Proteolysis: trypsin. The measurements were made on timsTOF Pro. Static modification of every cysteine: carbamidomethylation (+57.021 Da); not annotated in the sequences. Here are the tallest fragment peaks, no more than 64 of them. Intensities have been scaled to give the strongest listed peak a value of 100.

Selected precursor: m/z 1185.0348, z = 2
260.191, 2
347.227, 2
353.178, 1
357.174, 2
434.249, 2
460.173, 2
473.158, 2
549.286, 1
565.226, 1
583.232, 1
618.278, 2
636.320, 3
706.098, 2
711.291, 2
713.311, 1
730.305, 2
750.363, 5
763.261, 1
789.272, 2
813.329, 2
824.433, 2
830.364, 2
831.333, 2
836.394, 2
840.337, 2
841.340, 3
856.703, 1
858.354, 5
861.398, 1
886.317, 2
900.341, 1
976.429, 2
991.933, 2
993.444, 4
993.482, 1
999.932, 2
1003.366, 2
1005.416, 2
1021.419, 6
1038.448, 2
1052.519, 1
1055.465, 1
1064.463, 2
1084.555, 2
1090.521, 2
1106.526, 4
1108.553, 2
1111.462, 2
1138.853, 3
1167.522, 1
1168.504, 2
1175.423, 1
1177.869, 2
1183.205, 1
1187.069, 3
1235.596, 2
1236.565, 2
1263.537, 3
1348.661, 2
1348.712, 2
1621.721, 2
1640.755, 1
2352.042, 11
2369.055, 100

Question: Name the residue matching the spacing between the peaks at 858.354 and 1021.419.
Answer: They sit 163.065 apart, and that matches tyrosine (Y) (residue mass 163.063).

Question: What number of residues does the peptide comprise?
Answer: Length: 20 residues.

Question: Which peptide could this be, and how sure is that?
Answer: ELQDDQEYLELDQNSDSSLK, probability 99%

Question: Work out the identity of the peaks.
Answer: 2369.055 [precursor]; 1021.419 [b8]; 750.363 [y7]; 858.354 [b7]; 1106.526 [y10]; 993.444 [y9]; 636.320 [y6]; 1263.537 [b10]; 840.337 [b7-H2O]; 1348.661 [y12]; 711.291 [b6-H2O]; 347.227 [y3]; 976.429 [y9-NH3]; 999.932 [y17 2+]; 357.174 [int. LQD]; 1235.596 [y11]; 353.178 [b3-H2O]; 583.232 [b5-H2O]; 861.398 [y8-NH3]; 1640.755 [y14]; 1055.465 [y18-NH3 2+]; 549.286 [y5]

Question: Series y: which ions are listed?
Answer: y3, y5, y6, y7, y9, y10, y11, y12, y14 and y17.

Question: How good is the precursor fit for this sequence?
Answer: The mass error is -0.2 ppm, as the calculated m/z is 1185.0350.

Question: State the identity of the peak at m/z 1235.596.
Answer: The peak at m/z 1235.596 is y11: the last 11 residues (ELDQNSDSSLK), charge 1+.

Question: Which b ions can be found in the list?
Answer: b7, b8 and b10.